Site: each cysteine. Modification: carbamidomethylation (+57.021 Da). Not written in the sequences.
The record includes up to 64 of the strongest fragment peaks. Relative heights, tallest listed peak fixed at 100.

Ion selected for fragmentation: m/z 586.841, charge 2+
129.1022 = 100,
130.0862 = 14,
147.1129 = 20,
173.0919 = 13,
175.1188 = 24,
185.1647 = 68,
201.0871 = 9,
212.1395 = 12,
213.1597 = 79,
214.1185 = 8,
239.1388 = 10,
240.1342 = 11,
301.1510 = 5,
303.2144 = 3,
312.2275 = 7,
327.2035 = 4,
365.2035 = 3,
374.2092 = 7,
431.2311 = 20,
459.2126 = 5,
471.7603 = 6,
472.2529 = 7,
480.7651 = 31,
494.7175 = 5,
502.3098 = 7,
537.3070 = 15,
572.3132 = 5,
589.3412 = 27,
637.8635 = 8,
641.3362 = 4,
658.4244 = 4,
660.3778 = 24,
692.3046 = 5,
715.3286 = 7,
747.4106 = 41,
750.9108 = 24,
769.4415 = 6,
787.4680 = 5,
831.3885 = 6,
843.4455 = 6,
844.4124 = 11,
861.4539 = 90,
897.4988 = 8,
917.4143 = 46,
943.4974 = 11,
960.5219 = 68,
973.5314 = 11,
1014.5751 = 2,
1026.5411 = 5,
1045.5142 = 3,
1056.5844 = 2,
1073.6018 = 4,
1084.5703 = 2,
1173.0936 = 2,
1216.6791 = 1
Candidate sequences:
1. VLVNSASAQKR - 99%
Modified residues: none; Bond coverage: 9 of 10; From protein: CLIP-associating protein 2 (CLASP2, O75122); Position in protein: 483-493; Species: Homo sapiens; Precursor neutral mass: 1171.667 Da
Fragment assignments:
175.1188: y(1)+
185.1647: a(2)+
213.1597: b(2)+
214.1185: internal VN
301.1510: internal VNS
303.2144: y(2)+
312.2275: b(3)+
327.2035: internal LVN
365.2035: y(7)-H2O++
374.2092: y(7)++
431.2311: y(8)++
471.7603: y(9)-H2O++
472.2529: y(9)-NH3++
480.7651: y(9)++
502.3098: y(4)+
537.3070: y(10)++
572.3132: y(5)-NH3+
589.3412: y(5)+
660.3778: y(6)+
747.4106: y(7)+
843.4455: y(8)-H2O+
861.4539: y(8)+
943.4974: y(9)-NH3+
960.5219: y(9)+
1056.5844: y(10)-NH3+
1073.6018: y(10)+

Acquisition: Sample organism: Homo sapiens. Enzymatic digestion was performed using trypsin. How were the ions fragmented? By HCD.